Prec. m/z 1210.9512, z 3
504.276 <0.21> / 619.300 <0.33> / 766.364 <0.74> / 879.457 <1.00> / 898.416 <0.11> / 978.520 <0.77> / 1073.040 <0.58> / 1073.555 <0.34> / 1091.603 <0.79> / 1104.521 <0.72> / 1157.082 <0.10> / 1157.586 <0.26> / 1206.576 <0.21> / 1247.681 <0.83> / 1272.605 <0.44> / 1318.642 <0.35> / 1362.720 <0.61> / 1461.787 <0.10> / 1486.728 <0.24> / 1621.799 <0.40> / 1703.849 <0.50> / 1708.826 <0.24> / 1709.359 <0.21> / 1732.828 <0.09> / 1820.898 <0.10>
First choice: TIPGEDYKVSLDPAPQVAQC(+57.02)VDGVLVLFDTQQK 45% or TLPGEDYKVSLDPAPQVAQC(+57.02)VDGVLVLFDTQQK 45%
Neutral mass: 3629.832 Da
Ions assigned (first sequence): 879.457 [y7] | 1247.681 [y11] | 1091.603 [y9] | 978.520 [y8] | 766.364 [y6] | 1362.720 [y12] | 1073.040 [y19^2] | 1621.799 [y14] | 1318.642 [b12] | 619.300 [y5] | 1157.586 [y21^2 iso1] | 1708.826 [y31^2] | 1486.728 [b14] | 504.276 [y4] | 1820.898 [y16] | 1157.082 [y21^2] | 1461.787 [y13] | 1732.828 [y15-NH3]

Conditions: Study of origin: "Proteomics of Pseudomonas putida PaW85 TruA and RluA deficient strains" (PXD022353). Species sampled: Pseudomonas putida KT2440. The sample: strain: PaW85 (KT2440 isogenic); material: whole cells; genotype: wild type; medium: M9 glucose + casamino acids; time: mid-log phase. The protease here was trypsin. The spectra were recorded on LTQ Orbitrap XL.